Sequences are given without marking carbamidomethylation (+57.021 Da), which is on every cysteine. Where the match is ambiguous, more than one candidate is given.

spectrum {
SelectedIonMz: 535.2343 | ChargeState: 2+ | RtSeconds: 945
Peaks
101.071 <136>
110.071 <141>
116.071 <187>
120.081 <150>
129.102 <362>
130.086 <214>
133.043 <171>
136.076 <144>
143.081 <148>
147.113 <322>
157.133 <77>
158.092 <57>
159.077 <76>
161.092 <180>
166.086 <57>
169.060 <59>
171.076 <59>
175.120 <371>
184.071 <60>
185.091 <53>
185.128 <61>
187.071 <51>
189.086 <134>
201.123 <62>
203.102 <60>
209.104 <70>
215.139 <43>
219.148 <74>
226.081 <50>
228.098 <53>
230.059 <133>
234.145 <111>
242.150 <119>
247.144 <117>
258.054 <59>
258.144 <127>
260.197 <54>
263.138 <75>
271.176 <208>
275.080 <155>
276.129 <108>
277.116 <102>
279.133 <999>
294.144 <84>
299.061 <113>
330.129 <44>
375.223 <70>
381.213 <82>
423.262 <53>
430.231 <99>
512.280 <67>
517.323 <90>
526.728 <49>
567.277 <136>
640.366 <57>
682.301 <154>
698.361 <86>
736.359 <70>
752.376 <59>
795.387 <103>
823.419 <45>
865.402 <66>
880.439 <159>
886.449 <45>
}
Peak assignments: {"147.113": "y1", "234.145": "y2", "381.213": "y3", "567.277": "y5", "682.301": "y6", "795.387": "y7", "275.080": "b2", "129.102": "y1-18", "130.086": "y1-17", "258.054": "b2-17", "133.043": "a1", "120.081": "imm(F)"}
Candidate sequences:
1. CNIDGEFSK - 0.99
Elemental formula: C44H68N12O17S
Monoisotopic mass: 1068.4546 Da
Share of listed intensity explained: 26%
Bond coverage: 6 of 8
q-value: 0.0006
Measured neutral mass: 1068.454 Da
Likely interfering peptide: STGADDVYIK/2 at m/z 534.76, with b2 189.086, y2 260.197, y3 423.262, y6 752.376, y7 823.419, y8 880.439

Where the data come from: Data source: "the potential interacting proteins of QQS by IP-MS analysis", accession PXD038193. organism=Arabidopsis thaliana. Experimental condition: material: anthers; time: flower stage 12-15; genotype: QQS overexpression (35S:QQS-Flag); extract: anti-FLAG immunoprecipitation. Protein digestion was performed with trypsin. MS2 spectra: HCD, acquired on LTQ.